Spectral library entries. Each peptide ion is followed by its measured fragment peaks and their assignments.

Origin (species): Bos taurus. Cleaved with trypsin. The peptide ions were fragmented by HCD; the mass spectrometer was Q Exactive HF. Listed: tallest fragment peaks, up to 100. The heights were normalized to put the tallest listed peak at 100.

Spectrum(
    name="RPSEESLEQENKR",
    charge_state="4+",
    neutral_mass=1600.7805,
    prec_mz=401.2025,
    data=[(143.082, 5), (147.113, 41), (164.953, 4), (171.077, 7), (173.129, 42), (175.119, 40, "y1"), (187.145, 4), (189.087, 8), (195.113, 26), (197.800, 4), (199.071, 10), (201.124, 11), (208.096, 8), (209.093, 4), (213.087, 5), (215.140, 10), (217.082, 7), (217.414, 30), (225.124, 22), (226.119, 12), (227.102, 9), (238.140, 29), (240.097, 8), (241.081, 8), (242.151, 19), (243.134, 8), (244.132, 9), (244.166, 7), (245.114, 3), (254.162, 70, "b2"), (255.098, 12), (262.140, 59), (266.150, 5), (290.161, 18), (301.130, 9), (303.213, 6, "y2"), (304.093, 4), (304.129, 9), (308.159, 5), (312.155, 5), (313.197, 5, "a3"), (323.182, 17, "b3-H2O"), (326.172, 36), (329.170, 6, "y5-NH3²⁺"), (339.203, 4), (341.194, 24, "b3"), (354.166, 31), (373.173, 23), (380.410, 5), (384.686, 7), (391.183, 15), (393.200, 22, "y6-H2O²⁺"), (408.221, 30), (417.257, 16, "y3"), (425.213, 7), (440.569, 8), (442.240, 15, "a4"), (443.236, 4), (458.747, 11, "y7²⁺"), (470.238, 42, "b4"), (480.755, 100), (502.266, 17, "y8²⁺"), (506.215, 8), (535.773, 9), (536.271, 61), (544.783, 52), (546.300, 15, "y4"), (557.780, 9, "y9-H2O²⁺"), (570.328, 22), (579.316, 8), (581.272, 5, "b5-H2O"), (599.277, 16, "b5"), (603.316, 5), (611.824, 5), (656.358, 5), (657.337, 7, "y5-NH3"), (658.311, 5), (668.307, 6, "b6-H2O"), (674.359, 26, "y5"), (681.361, 11), (686.313, 9, "b6"), (698.380, 10), (699.368, 22), (748.376, 12), (749.365, 5), (785.403, 4), (786.371, 6, "y6-NH3"), (803.403, 24, "y6"), (810.404, 10), (814.392, 26), (827.422, 7), (828.420, 7), (925.427, 12), (942.451, 15)]
)
Match probability: 99%

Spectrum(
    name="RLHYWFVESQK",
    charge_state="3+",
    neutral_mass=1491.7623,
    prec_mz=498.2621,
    data=[(142.086, 9), (147.113, 30, "y1"), (159.092, 43, "imm(W)"), (169.097, 5), (170.080, 4), (171.075, 5), (173.128, 16), (175.120, 11), (181.097, 22), (185.092, 18), (187.089, 9), (187.108, 100), (195.088, 10), (197.128, 7), (199.181, 4), (204.134, 20), (208.108, 9), (209.091, 22), (213.087, 18), (215.103, 22), (216.172, 45), (216.197, 9), (223.155, 4), (233.166, 7), (234.144, 12), (247.145, 5), (251.122, 9), (251.150, 14), (258.144, 7, "y2-NH3"), (262.139, 6), (278.695, 4), (283.146, 5), (300.065, 8), (301.129, 11), (304.133, 14), (308.170, 6), (312.156, 10), (328.115, 20), (340.132, 23), (341.194, 41), (362.203, 7, "y3"), (364.235, 9), (375.223, 7), (378.700, 7, "b5²⁺"), (379.254, 5, "a3"), (381.213, 7), (385.153, 14), (387.187, 4), (389.239, 7, "b3-H2O"), (389.436, 5), (399.187, 5), (403.164, 19), (407.251, 27, "b3"), (413.150, 10), (413.220, 5), (427.181, 8), (431.159, 28), (448.201, 9), (451.722, 5), (452.235, 7, "b6²⁺"), (454.278, 40), (486.223, 5), (491.247, 10, "y4"), (512.281, 5), (533.757, 5), (542.325, 6), (544.238, 8), (567.362, 74), (570.317, 25, "b4"), (571.909, 4), (575.292, 17), (584.312, 6), (590.316, 12, "y5"), (609.334, 6), (613.333, 12), (621.284, 6), (649.282, 11), (680.445, 7), (682.609, 5), (688.375, 17), (724.363, 7), (737.388, 24, "y6"), (738.382, 6, "b5-H2O"), (741.382, 9), (755.362, 6), (756.380, 6), (787.344, 4), (811.347, 5), (854.477, 17), (953.527, 5), (1043.768, 6), (1068.563, 10)]
)
Match probability: 99%